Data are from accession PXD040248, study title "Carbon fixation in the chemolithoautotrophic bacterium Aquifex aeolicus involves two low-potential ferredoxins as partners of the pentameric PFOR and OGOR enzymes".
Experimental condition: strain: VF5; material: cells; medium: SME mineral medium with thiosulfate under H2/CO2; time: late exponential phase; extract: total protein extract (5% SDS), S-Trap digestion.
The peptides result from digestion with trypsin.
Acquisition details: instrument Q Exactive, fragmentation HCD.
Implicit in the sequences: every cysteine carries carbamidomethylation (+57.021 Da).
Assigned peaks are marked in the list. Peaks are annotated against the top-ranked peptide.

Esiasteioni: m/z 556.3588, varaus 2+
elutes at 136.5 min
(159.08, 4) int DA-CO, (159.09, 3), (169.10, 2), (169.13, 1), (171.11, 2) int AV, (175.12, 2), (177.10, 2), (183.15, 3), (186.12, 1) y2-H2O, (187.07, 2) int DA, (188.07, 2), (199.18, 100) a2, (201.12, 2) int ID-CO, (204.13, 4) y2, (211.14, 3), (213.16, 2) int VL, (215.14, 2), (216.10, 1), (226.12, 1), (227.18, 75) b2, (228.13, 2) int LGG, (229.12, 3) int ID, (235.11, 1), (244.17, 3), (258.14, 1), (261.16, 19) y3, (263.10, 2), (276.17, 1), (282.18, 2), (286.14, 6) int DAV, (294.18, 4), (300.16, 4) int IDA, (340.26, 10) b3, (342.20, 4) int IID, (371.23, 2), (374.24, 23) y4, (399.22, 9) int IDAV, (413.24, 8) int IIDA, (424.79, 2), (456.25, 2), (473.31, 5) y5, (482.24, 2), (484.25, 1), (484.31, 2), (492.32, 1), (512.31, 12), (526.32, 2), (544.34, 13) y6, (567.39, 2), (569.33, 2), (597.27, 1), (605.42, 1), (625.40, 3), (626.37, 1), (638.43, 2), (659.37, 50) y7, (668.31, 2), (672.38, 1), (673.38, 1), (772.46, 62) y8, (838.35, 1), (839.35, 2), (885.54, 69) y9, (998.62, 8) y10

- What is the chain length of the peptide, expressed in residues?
  It has 11 residues.

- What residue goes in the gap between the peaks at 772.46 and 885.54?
  A residue mass of 113.08, that of leucine or isoleucine (L/I), matches the observed gap of 113.08.

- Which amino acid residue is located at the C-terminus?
  K = lysine.

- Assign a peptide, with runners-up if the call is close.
  LLIIDAVLGGK
Reliability: confident

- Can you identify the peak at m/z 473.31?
  m/z 473.31 is y5: the last 5 residues (VLGGK), charge 1+.

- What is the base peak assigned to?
  The identity of the m/z 199.18 peak is a2: the first 2 residues (LL), charge 1+, minus CO.

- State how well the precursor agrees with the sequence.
  The calculated m/z equals 556.3579; accordingly, the error equals +1.6 ppm.